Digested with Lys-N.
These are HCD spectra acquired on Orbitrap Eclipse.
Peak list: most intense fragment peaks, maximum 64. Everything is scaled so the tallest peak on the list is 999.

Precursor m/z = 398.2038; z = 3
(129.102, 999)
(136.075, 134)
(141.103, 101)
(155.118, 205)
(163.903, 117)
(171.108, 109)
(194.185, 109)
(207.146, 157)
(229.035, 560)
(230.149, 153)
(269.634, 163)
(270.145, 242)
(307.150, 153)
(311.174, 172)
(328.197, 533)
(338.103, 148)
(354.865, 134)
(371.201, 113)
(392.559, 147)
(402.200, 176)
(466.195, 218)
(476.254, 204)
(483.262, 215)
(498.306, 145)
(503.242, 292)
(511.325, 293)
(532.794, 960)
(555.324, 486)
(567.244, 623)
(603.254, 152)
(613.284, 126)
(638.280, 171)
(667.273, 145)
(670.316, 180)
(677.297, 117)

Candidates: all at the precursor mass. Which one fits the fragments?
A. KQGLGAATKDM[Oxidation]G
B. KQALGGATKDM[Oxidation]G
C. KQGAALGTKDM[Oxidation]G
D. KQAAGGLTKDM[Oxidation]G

B; KQALGGATKDM[Oxidation]G.

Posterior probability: 99%
Fragment assignments:
567.244 → y5
328.197 → b3
555.324 → b6
503.242 → y5-CH4SO
466.195 → y4
402.200 → y4-CH4SO
311.174 → b3-NH3
638.280 → y6
338.103 → y3
498.306 → b5
677.297 → y7-H2O